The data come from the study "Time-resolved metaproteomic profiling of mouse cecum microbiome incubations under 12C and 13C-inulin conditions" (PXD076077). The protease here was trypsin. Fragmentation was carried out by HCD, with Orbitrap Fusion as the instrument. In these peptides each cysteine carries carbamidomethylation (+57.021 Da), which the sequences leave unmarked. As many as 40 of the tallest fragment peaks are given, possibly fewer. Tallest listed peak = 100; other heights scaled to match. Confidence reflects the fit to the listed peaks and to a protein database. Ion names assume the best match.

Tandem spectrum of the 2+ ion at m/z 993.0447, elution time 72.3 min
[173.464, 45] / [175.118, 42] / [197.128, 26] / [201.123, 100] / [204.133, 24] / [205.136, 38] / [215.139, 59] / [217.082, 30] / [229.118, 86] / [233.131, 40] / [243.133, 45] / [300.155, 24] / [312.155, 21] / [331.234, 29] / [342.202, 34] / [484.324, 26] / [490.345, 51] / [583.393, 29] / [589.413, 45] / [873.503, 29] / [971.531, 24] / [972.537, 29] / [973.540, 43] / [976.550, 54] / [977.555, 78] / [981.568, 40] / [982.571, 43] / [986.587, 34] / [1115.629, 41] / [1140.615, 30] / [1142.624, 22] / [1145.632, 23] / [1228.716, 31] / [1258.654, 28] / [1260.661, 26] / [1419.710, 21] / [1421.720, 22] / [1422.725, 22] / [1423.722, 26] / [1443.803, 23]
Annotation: 215.139 a2, 243.133 b2, 331.234 y3, 873.503 y8, 986.587 y9, 1115.629 y10, 1228.716 y11, 1443.803 y13
Top candidate: EIIDASQLELTENVVAIK, probability 0.90
Monoisotopic mass: 1984.0728 Da
Mass error: +1.0 ppm
Cleavages seen: 7 of 17
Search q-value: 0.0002